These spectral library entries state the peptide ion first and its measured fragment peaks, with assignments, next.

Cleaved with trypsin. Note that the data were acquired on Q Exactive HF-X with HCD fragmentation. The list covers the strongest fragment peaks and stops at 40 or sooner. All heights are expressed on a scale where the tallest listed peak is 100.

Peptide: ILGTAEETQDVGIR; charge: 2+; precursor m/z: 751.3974
110.071 47
120.080 26
129.102 56
136.076 100
147.044 28
147.112 24
155.081 13
159.077 13 internal GT
175.119 59 y1
199.180 68 a2
212.103 14
216.895 53
223.107 15
227.174 34 b2
272.170 16
278.113 21
284.195 18 b3
325.187 15
345.224 17 y3
386.183 16
435.080 16
444.293 20 y4
460.287 14
559.318 14 y5
561.333 23
687.382 15 y6
713.375 21
755.414 16
788.424 40 y7
841.432 19
870.424 14
917.468 43 y8
943.456 12 b9
954.510 23
1046.505 46 y9
1090.515 26
1117.551 68 y10
1134.543 12
1218.578 15 y11
1275.612 67 y12
Confidence: 99%

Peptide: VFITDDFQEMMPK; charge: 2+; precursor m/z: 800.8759
114.055 13
120.081 88 Imm-F
129.102 16 y1-H2O
130.086 19 y1-NH3
136.075 37
143.117 15
147.112 13 y1
183.149 14
185.092 15
187.143 12 internal IT-CO
203.102 9
211.145 11
215.140 20 internal IT
219.149 100 a2
233.164 19
242.114 33
243.097 37
244.165 48 y2
247.144 89 b2
260.123 17
304.996 10
345.211 12
350.133 9
356.182 17
375.206 15 y3
472.326 11
506.250 9 y4
706.441 25
707.431 9
722.424 14
745.404 15
867.311 9
910.415 13 y7
958.511 10
1140.468 22 y9
1144.569 13
1241.512 53 y10
1243.503 9
1245.627 22
1354.585 19
Confidence: 99%

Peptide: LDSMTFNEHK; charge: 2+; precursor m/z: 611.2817
86.097 63 Imm-L/I
104.054 9 Imm-M
110.071 24 Imm-H
120.081 12 Imm-F
129.103 21 y1-H2O
130.086 8 y1-NH3
136.075 18
147.112 20 y1
152.834 11
152.849 7
158.092 7
175.119 100
183.114 10
185.166 10
201.124 22 a2
209.104 8
229.118 23 b2
239.093 6
252.145 8
260.144 16
284.173 12 y2
295.150 24
298.140 7 b3-H2O
304.984 6
312.179 11
316.153 11 b3
355.071 12
356.073 20
394.221 10
409.217 34
437.252 14
524.776 8
551.333 12
593.362 6
594.339 46
674.329 13 y5
775.372 19 y6
898.427 7
934.506 8
993.449 16 y8
Confidence: 99%

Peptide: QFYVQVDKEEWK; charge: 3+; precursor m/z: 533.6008
120.081 40 Imm-F
129.102 36 y1-H2O
130.065 11
130.086 17 y1-NH3
136.075 100 Imm-Y
143.118 8
147.113 28 y1
159.091 23 Imm-W
175.120 12
186.091 7
204.134 9
216.411 10
228.134 14 internal VQ
230.129 14
231.112 40
235.143 27
248.138 14 a2
258.121 10 b2-H2O
316.656 7
319.161 9
333.192 27 y2
391.196 7 internal YVQ
421.185 13 b3-H2O
422.173 8 b3-NH3
520.255 15 b4-H2O
522.259 22 y8-H2O^2
522.754 31 y8-NH3^2
527.594 19 prec-H2O^3
531.265 13 y8^2
555.259 7
580.800 19 y9^2
591.276 10 y4
648.310 10 b5-H2O
662.328 11 y10^2
719.371 9 y5
723.311 7
741.321 10
834.397 18 y6
933.468 17 y7
1044.493 8 y8-NH3
Confidence: 99%